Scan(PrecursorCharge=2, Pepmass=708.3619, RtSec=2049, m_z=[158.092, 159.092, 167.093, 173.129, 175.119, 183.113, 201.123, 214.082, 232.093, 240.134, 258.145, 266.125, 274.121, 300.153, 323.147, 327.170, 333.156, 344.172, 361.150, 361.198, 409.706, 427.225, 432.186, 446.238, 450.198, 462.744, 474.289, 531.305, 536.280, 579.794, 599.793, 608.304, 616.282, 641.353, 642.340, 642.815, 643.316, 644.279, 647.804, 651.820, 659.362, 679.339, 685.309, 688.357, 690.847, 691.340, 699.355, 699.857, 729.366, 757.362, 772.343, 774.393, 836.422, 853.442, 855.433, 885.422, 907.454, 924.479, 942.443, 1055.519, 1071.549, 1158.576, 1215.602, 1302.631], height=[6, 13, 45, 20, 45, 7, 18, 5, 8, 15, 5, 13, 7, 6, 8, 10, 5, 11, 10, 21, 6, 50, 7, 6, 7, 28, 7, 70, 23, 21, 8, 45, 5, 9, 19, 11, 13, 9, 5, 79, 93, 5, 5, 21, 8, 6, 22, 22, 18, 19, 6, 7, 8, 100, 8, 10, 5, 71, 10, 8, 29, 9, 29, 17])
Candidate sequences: {"LSGSFAH[Carbamidomethyl]QGLWR": "highly likely"}
Mods: carbamidomethylation on H7 | Molecular formula: C64H94N20O17 | Calculated mass: 1414.7106 Da | Mass error: -0.9 ppm | Explained intensity: 84% | Bonds covered: 11 of 11 | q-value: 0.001 | Protein: Lens fiber membrane intrinsic protein (LIM2, P55344) | Residues the ladder does not order: none
Annotated peaks: 853.442 y6, 659.362 y5, 651.820 y11++, 924.479 y7, 531.305 y4, 427.225 y6++, 175.119 y1, 608.304 y10++, 1215.602 y10, 1071.549 y8, 462.744 y7++, 536.280 y8++, 699.857 prec-H2O++ M+1, 699.355 prec-H2O++, 361.198 y2, 579.794 y9++, 173.129 a2, 642.340 y5-NH3, 757.362 b7, 729.366 a7, 201.123 b2, 1302.631 y11, 240.134 b3-H2O, 266.125 int(AH[Carbamidomethyl]), 159.092 W immonium, 643.316 y11-H2O++ M+1, 344.172 y2-NH3, 642.815 y11-H2O++, 327.170 b4-H2O, 942.443 b9, 885.422 b8, 1158.576 y9, 836.422 y6-NH3, 232.093 int(SGS), 323.147 int(H[Carbamidomethyl]Q), 1055.519 b10, 599.793 y10-NH3++, 183.113 b2-H2O, 158.092 y1-NH3, 214.082 int(SGS-H2O), 907.454 y7-NH3, 258.145 b3

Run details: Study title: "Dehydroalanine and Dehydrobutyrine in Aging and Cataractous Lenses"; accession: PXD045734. organism=Homo sapiens. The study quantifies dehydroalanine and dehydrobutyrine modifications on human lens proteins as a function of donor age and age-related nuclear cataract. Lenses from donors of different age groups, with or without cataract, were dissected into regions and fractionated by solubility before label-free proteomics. Conditions of this sample: material: lens fiber cells; extract: urea-insoluble fraction. Proteins were subjected to digestion with trypsin. The instrument in this experiment was Q Exactive; ions were fragmented by HCD.